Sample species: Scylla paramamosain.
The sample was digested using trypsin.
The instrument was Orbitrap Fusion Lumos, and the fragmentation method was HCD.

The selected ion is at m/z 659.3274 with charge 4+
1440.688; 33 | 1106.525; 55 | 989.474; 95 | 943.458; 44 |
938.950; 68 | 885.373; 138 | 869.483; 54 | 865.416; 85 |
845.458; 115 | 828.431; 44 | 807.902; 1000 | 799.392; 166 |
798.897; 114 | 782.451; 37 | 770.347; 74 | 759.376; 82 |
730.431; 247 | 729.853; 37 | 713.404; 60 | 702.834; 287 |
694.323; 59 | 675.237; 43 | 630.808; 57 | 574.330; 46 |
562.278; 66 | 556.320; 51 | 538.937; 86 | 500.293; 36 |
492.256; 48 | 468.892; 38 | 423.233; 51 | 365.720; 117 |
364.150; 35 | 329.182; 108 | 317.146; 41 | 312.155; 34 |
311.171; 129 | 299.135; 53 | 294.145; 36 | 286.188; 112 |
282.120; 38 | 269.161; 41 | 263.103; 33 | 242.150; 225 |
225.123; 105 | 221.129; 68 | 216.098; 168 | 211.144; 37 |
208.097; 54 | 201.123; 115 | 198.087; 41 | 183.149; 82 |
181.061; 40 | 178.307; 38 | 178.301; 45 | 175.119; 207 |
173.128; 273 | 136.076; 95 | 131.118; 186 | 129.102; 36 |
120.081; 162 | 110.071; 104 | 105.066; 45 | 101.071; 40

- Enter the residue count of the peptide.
  24 residues.

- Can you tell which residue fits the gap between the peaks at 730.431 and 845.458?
  For a gap of 115.027, the match is aspartate (D), with residue mass 115.027.

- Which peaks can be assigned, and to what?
  807.902 -> y15²⁺, 702.834 -> y13²⁺, 173.128 -> int(SL-CO), 730.431 -> y7, 242.150 -> b2, 175.119 -> y1, 216.098 -> int(QS), 799.392 -> y15-NH3²⁺, 120.081 -> immonium F, 311.171 -> b3-H2O, 365.720 -> y7²⁺, 845.458 -> y8, 201.123 -> int(SL), 798.897 -> y15-H2O²⁺, 329.182 -> b3, 225.123 -> b2-NH3, 110.071 -> immonium H, 136.076 -> immonium Y, 989.474 -> y18²⁺, 538.937 -> y15³⁺, 865.416 -> y16²⁺, 183.149 -> int(PL-CO), 759.376 -> y14²⁺, 938.950 -> y17²⁺, 562.278 -> y10²⁺, 713.404 -> y7-NH3, 694.323 -> y13-NH3²⁺, 630.808 -> y11²⁺, 1106.525 -> y10-NH3, 299.135 -> int(SQT-H2O), 423.233 -> y8²⁺, 492.256 -> int(PLSGH), 943.458 -> y9-NH3, 828.431 -> y8-NH3, 317.146 -> int(SQT), 198.087 -> int(QS-H2O), 101.071 -> immonium Q, 468.892 -> y13³⁺, 282.120 -> int(SGH), 211.144 -> int(PL), 500.293 -> y4-NH3, 364.150 -> int(TFD), 312.155 -> b3-NH3, 263.103 -> int(FD)

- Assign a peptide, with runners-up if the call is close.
  LQSLSQTFDPLSGHYDDGGVSVRR
How sure: very strong, 99%

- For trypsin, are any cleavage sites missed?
  1, after R23.

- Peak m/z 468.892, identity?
  For m/z 468.892, the assignment is y13³⁺: the last 13 residues (SGHYDDGGVSVRR), charge 3+.

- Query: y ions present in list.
  y1, y7, y8, y10, y11, y13, y14, y15, y16, y17 and y18.